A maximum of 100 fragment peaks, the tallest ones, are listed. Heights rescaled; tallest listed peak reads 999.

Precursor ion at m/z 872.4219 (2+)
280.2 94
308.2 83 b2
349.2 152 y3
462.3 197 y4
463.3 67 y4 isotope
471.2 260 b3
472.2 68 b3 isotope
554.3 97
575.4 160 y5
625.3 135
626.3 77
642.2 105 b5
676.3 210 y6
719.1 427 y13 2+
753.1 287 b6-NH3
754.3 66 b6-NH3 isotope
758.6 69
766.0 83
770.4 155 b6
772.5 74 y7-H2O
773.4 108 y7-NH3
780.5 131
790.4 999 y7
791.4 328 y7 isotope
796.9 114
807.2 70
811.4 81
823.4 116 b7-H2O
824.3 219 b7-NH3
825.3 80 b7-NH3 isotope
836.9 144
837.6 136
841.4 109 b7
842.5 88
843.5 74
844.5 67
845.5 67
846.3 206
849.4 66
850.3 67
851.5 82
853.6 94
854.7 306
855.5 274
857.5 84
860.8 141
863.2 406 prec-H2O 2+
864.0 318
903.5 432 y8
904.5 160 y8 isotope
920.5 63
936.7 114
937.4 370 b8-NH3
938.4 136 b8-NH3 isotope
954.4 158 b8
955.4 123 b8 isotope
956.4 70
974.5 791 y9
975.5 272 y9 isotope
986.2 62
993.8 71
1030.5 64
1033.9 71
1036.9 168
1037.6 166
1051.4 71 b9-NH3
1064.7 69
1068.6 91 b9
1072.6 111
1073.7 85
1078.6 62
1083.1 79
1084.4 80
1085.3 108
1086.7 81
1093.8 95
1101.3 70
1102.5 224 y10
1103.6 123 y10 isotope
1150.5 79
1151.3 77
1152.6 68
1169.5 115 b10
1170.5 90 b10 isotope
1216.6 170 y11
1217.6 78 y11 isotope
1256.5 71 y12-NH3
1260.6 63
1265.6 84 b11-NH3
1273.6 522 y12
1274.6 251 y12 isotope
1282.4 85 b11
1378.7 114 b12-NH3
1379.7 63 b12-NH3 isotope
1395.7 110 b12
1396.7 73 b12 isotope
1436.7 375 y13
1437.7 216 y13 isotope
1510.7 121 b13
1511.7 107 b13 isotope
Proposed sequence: C(+57.02)FYGNQAINTLLDSK (confidence 99%)
Mods: carbamidomethylation on C1
Molecular formula: C76H118N20O25S
Mass error: -0.3 ppm
Explained intensity: 67%
Cleavages seen: 12 of 14
Order not fixed by the main ion series: C1-F2, S14-K15

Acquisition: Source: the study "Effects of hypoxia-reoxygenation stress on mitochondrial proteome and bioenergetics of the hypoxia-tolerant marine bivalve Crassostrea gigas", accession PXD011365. In terms of species, the sample is from Magallana gigas. The proteins underwent trypsin digestion. Fragment m/z values are accurate only to about 0.5.